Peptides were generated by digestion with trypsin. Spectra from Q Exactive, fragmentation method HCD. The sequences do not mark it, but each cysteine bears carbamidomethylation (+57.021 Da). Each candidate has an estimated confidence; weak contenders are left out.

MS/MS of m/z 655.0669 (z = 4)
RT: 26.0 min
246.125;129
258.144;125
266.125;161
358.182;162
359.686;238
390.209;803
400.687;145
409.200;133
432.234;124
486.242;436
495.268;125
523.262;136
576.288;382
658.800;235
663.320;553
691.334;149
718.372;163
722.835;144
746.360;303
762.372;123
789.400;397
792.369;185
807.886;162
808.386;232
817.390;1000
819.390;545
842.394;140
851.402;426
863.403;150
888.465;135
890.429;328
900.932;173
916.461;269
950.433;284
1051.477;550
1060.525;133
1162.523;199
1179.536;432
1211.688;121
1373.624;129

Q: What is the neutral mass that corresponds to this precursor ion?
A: (m/z − 1.00728) × 4 = 2616.238 Da.

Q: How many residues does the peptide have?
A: Peptide length = 25 residues.

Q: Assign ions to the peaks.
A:
- 817.390: b7
- 390.209: y4
- 663.320: y6
- 1051.477: y10
- 486.242: b4
- 1179.536: y11
- 851.402: y17^2+
- 789.400: a7
- 576.288: y5
- 746.360: b6
- 950.433: y9
- 916.461: b8
- 658.800: y12^2+
- 808.386: y16^2+ isotope
- 1162.523: y11-17
- 792.369: y7
- 900.932: y18^2+
- 358.182: b3
- 807.886: y16^2+
- 266.125: int. HQ
- 863.403: y8
- 400.687: b7-17^2+
- 722.835: y14^2+
- 842.394: y17-18^2+
- 888.465: a8
- 409.200: b7^2+
- 1060.525: b10
- 1373.624: y13
- 258.144: int. AVS
- 762.372: b22^3+

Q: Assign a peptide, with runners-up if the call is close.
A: NSRQPYAVSGLAGHQTSAESWGTGR
How sure: very strong